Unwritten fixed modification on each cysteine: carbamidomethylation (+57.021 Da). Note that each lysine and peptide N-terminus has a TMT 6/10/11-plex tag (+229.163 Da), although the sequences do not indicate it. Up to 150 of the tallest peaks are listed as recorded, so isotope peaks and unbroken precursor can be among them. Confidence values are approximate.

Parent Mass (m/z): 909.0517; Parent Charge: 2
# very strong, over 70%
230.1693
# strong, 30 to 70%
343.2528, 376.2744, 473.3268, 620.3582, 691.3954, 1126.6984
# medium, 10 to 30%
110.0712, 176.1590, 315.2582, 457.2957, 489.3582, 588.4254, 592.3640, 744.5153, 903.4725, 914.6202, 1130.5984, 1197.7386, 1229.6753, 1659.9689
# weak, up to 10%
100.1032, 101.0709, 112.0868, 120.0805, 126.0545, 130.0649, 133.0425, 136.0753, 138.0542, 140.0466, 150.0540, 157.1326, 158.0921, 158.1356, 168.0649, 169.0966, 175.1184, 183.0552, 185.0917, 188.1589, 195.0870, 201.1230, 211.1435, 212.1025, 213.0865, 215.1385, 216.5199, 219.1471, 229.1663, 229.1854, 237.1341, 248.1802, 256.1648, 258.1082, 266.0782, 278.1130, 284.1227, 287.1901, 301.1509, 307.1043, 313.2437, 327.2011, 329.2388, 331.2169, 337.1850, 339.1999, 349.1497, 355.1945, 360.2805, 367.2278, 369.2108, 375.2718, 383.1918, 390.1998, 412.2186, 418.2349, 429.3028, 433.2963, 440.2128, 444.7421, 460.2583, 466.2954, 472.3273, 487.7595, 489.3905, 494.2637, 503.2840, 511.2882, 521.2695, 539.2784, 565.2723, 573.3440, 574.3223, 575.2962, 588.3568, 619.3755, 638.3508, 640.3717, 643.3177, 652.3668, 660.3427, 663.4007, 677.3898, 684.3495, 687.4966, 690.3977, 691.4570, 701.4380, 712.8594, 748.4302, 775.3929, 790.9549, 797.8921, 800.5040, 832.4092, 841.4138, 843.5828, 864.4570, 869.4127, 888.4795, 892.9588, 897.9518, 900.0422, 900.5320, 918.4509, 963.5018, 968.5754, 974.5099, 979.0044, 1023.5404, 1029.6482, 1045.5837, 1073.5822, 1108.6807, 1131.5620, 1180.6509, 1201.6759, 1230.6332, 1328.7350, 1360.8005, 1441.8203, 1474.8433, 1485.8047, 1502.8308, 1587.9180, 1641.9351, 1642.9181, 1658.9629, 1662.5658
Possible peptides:
#1 INYAPDAVGVVLK	secure, 99%
Modifications: only the fixed ones | Monoisotopic mass: 1816.0864 Da | Cleavages seen: 12 of 12 | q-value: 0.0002 | Protein match: Small ribosomal subunit protein mS29 (NEMVEDRAFT_v1g243825, A7S9T5) | Species: Nematostella vectensis
What each peak is: 136.0753 imm(Y); 169.0966 int. AP; 185.0917 int. PD-CO; 213.0865 int. PD; 230.1693 cleaved tag; 256.1648 int. VGV; 278.1130 int. NY; 284.1227 int. APD; 315.2582 a1; 327.2011 int. AVGV; 343.2528 b1; 349.1497 int. NYA; 376.2744 y1; 383.1918 int. PDAV; 429.3028 a2; 440.2128 int. PDAVG; 457.2957 b2; 472.3273 y2-NH3; 489.3582 y2; 539.2784 int. PDAVGV; 588.4254 y3; 592.3640 a3; 620.3582 b3; 663.4007 a4; 687.4966 y4; 691.3954 b4; 744.5153 y5; 843.5828 y6; 900.0422 parent-H2O++; 900.5320 parent-NH3++; 903.4725 b6; 914.6202 y7; 974.5099 b7; 1029.6482 y8; 1045.5837 a8; 1073.5822 b8; 1108.6807 y9-H2O; 1126.6984 y9; 1130.5984 b9; 1197.7386 y10; 1201.6759 a10; 1229.6753 b10; 1328.7350 b11; 1360.8005 y11; 1441.8203 b12; 1474.8433 y12

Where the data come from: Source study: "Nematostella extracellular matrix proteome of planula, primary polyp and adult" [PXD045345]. The sample was obtained from Nematostella vectensis. Recorded for this sample: material: decellularized mesoglea (extracellular matrix). Protease used: trypsin. The spectra were recorded on Q Exactive.